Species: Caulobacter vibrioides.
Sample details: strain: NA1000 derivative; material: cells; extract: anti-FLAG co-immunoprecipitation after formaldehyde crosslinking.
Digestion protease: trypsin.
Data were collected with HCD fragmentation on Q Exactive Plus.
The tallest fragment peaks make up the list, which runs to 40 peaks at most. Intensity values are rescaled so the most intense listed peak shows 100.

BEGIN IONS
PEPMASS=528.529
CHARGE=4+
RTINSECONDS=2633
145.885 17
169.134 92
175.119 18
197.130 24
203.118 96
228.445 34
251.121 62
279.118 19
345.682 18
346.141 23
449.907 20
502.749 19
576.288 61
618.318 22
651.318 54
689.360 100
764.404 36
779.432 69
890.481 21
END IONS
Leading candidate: GGQTHIGLPVFDTVAEAKDR
Posterior probability: 0.90
Mods: none; Elemental formula: C92H147N27O30; Calculated mass: 2110.0807 Da; Share of listed intensity explained: 56%; Cleavages seen: 7 of 19; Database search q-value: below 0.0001; From protein: Succinate--CoA ligase [ADP-forming] subunit alpha (sucD, A0A0H3C3C4); Taxon: Caulobacter vibrioides
Fragment ions:
mz,ion
175.12,y1
618.32,y5
689.36,y6
502.75,y9^2
576.29,y10^2
449.91,y12^3
651.32,b7
764.40,b8
169.13,internal PV-CO
197.13,internal PV